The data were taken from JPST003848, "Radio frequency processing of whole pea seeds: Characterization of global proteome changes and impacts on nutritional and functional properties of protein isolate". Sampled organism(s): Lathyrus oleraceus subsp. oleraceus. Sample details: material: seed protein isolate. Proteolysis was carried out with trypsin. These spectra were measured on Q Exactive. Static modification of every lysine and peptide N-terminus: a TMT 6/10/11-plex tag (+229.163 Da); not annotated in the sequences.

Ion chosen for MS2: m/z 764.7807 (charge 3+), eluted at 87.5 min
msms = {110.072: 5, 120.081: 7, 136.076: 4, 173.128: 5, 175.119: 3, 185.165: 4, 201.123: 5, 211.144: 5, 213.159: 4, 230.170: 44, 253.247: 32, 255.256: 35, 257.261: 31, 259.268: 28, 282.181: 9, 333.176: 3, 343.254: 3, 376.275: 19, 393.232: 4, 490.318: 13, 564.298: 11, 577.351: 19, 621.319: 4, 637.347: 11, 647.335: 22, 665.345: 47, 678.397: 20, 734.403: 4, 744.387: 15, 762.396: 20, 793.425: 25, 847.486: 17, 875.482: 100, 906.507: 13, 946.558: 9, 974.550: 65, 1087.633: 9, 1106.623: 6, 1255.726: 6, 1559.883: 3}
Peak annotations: 376.275 y1, 490.318 y2, 577.351 y3, 678.397 y4, 793.425 y5, 906.507 y6, 1106.623 y8, 393.232 b1, 564.298 b3, 665.345 b4, 762.396 b5, 875.482 b6, 974.550 b7, 1087.633 b8, 647.335 b4-18, 744.387 b5-18, 1255.726 b10-18, 637.347 a4, 734.403 a5, 847.486 a6, 946.558 a7, 173.128 internal SL-28, 185.165 internal LV-28, 201.123 internal SL, 211.144 internal PL, 213.159 internal LV, 136.076 immonium Y, 230.170 intact tag
Leading candidate: YGNTPLVIVSLLDTSNK [near certain, 99%]
Modified residues: only the fixed ones
Mass error: +2.6 ppm
Intensity explained: 76%
From protein: Cupin type-1 domain-containing protein (KIW84_032049, A0A9D4XTC5)
Specificity: one end was not made by the enzyme
Residues whose order the peaks leave open: G2-N3, S10-L11